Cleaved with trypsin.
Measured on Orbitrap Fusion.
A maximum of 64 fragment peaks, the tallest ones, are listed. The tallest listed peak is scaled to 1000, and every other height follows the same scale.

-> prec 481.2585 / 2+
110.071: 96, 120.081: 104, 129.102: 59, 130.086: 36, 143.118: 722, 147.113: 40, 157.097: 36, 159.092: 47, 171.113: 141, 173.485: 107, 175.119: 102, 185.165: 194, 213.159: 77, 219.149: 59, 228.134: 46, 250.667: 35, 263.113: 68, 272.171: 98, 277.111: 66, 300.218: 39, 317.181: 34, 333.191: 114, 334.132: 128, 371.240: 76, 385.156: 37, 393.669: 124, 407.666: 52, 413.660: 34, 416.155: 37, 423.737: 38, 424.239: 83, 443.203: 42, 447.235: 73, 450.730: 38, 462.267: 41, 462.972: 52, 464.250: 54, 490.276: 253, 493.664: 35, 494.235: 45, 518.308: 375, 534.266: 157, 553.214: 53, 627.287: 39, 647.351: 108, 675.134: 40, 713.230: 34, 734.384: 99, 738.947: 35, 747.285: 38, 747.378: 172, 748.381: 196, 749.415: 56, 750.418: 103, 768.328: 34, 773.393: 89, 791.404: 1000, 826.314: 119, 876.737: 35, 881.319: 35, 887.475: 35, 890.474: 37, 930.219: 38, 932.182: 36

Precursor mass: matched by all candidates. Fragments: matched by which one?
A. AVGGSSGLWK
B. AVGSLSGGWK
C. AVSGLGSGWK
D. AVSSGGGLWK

B
For the b and y ions, the match counts are 7 for A, 10 for B, 7 for C and 5 for D.

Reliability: high, 99%
Assignments: 129.102 (y1-H2O); 130.086 (y1-NH3); 143.118 (a2); 147.113 (y1); 157.097 (internal VG); 159.092 (Imm-W); 171.113 (b2); 228.134 (b3); 333.191 (y2); 447.235 (y4); 534.266 (y5); 647.351 (y6); 734.384 (y7); 773.393 (y8-H2O); 791.404 (y8); 890.474 (y9)